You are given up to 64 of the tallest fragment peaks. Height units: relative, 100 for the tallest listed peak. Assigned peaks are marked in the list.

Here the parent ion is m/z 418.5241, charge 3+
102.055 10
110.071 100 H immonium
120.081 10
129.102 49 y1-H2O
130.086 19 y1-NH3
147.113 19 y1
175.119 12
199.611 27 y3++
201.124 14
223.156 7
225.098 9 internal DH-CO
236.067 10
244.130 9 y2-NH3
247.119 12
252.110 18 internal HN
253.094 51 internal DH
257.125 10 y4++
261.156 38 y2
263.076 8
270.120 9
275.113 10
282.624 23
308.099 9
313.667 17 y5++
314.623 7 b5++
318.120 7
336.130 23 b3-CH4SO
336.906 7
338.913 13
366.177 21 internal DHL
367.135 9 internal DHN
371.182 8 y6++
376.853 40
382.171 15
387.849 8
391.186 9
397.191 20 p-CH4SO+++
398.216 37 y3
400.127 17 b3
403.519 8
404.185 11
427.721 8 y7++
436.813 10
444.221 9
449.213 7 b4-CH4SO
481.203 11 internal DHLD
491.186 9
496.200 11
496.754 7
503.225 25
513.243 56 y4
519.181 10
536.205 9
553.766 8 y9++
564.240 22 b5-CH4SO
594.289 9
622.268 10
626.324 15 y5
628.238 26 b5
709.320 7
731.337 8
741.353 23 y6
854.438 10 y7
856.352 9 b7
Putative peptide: M[Oxidation]DHLDIDHNK (prob. 99%)
Theoretical neutral mass: 1252.5506 Da | Precursor mass error: -0.1 ppm | Matched intensity: 65% | Cleavages seen: 8 of 9 | Stretches of unproven order: D2-H3

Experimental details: The sample under study is from Homo sapiens. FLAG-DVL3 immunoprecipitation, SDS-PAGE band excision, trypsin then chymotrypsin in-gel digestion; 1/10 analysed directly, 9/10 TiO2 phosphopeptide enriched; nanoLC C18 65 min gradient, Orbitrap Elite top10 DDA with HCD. Digestion of the proteins employed trypsin. The mass spectrometer used was LTQ Orbitrap Elite, with HCD as the fragmentation method.